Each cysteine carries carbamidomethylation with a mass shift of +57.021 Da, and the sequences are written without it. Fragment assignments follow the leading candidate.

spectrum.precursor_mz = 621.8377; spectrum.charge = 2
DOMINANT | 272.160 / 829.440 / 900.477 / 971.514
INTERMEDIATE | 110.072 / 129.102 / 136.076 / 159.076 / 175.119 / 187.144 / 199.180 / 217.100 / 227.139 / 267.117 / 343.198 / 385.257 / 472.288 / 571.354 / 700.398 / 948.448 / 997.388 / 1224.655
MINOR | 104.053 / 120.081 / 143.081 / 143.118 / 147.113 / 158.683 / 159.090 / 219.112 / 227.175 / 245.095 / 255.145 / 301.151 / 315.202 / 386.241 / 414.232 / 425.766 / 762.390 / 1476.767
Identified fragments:
175.119	y1
385.257	y3
472.288	y4
571.354	y5
700.398	y6
829.440	y7
900.477	y8
159.076	b2
272.160	b3
343.198	b4
414.232	b5
255.145	y2-17
315.202	a4
386.241	a5
143.081	int(AA)
Candidate: TGIAAEEVSLPR
Confidence: confident, 99%
Mods: none
Molecular formula: C53H91N15O19
Precursor mass error: -0.6 ppm
Bond coverage: 9 of 11
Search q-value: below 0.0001
Protein: Insulin receptor substrate 1 (IRS1, P35568)
Organism: Homo sapiens
Precursor neutral mass: 1241.661 Da
Order taken from the database: T1-G2, L10-P11

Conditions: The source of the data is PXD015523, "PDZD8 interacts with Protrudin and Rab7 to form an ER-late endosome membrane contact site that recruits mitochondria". The sample was prepared from Homo sapiens. Recorded for this sample: strain: HCT116; material: cells; treatment: DSP crosslinking; extract: immunoprecipitation, on-bead tryptic digest. Digestion: trypsin. Acquired on Q Exactive Plus. Fragment m/z values are singly charged equivalents where a charge could be assigned, and as recorded otherwise.